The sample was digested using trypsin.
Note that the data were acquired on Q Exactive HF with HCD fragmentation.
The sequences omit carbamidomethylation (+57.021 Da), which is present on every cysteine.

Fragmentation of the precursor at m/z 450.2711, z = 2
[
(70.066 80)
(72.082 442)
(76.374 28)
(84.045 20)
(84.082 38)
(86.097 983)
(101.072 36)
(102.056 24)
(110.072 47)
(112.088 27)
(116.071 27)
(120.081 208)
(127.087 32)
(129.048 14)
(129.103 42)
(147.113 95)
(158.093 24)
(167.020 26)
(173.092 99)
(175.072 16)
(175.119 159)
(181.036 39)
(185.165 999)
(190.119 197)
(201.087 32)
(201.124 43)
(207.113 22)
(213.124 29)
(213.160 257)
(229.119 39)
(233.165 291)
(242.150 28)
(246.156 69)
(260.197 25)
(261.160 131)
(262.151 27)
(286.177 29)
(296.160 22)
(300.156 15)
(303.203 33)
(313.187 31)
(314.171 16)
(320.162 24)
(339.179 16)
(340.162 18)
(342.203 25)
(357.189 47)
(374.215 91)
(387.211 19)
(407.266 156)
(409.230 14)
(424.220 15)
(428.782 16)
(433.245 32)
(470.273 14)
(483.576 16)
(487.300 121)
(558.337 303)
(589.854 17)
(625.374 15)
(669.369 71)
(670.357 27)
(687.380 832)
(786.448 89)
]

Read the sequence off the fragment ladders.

Precursor: m/z 450.2711; charge: 2+; neutral mass: 898.528 Da.

From a start of water plus a proton (19.018), the y ions read from the C-terminal end:
y1 175.119: +156.101 = R
y2 246.156: +71.037 = A
y3 374.215: +128.059 = Q
y4 487.300: +113.085 = L/I
y5 558.337: +71.037 = A
y6 687.380: +129.043 = E
y7 786.448: +99.068 = V
Difference between MH+ and the last y ion: 113.09 = L/I

b series | from N-terminus | start H+ (1.007):
b2 213.160: +212.153 = perhaps L/I + V (order unknown)
b3 342.203: +129.043 = E

The matching sequence is LVEALQAR, which has a calculated mass of 898.524 Da. The steps do not tell L from I, so the letters chosen there are not shown by the ladders.

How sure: 99%
Labelled peaks:
V immonium: 72.08
E-H2O immonium: 84.05
L/I immonium: 86.10
Q immonium: 101.07
E immonium: 102.06
R-NH3 immonium: 112.09
y1-NH3: 158.09
EA-CO internal: 173.09
y1: 175.12
a2: 185.17
EA internal: 201.09
VE-CO internal: 201.12
b2: 213.16
VE internal: 229.12
LQ internal: 242.15
y2: 246.16
EAL-H2O internal: 296.16
VEA internal: 300.16
ALQ internal: 313.19
EAL internal: 314.17
b3: 342.20
y3-NH3: 357.19
y3: 374.22
y4-NH3: 470.27
y4: 487.30
y5: 558.34
y6-H2O: 669.37
y6-NH3: 670.36
y6: 687.38
y7: 786.45